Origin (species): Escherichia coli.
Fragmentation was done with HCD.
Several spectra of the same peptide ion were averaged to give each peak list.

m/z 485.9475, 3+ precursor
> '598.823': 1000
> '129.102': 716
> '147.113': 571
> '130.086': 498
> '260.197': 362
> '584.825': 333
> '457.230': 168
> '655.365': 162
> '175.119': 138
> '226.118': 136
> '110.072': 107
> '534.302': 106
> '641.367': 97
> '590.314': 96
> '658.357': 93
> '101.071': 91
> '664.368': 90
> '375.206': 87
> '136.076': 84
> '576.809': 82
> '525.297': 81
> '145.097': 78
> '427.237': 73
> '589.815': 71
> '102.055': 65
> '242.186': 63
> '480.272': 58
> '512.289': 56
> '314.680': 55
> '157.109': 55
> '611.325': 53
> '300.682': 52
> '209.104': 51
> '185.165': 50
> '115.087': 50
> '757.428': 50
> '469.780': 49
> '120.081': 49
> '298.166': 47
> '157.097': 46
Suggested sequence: RSVREPQLTELK, probability 90%
Theoretical neutral mass: 1454.8205 Da
Explained intensity: 71%
Species: Escherichia coli
Fragment matches:
> '598.823': 1000 <b10 2+>
> '129.102': 716 <y1-H2O>
> '147.113': 571 <y1>
> '130.086': 498 <y1-NH3>
> '260.197': 362 <y2>
> '584.825': 333 <none>
> '457.230': 168 <none>
> '655.365': 162 <b11 2+>
> '175.119': 138 <none>
> '226.118': 136 <internal PQ>
> '110.072': 107 <none>
> '534.302': 106 <b9 2+>
> '641.367': 97 <y11-H2O 2+>
> '590.314': 96 <b10-NH3 2+>
> '658.357': 93 <none>
> '101.071': 91 <imm Q>
> '664.368': 90 <none>
> '375.206': 87 <none>
> '136.076': 84 <none>
> '576.809': 82 <none>
> '525.297': 81 <b9-H2O 2+>
> '145.097': 78 <none>
> '427.237': 73 <b7 2+>
> '589.815': 71 <b10-H2O 2+>
> '102.055': 65 <imm E>
> '242.186': 63 <y2-H2O>
> '480.272': 58 <p-NH3 3+>
> '512.289': 56 <none>
> '314.680': 55 <b5 2+>
> '157.109': 55 <none>
> '611.325': 53 <b5-NH3>
> '300.682': 52 <none>
> '209.104': 51 <none>
> '185.165': 50 <none>
> '115.087': 50 <none>
> '757.428': 50 <none>
> '469.780': 49 <none>
> '120.081': 49 <none>
> '298.166': 47 <none>
> '157.097': 46 <none>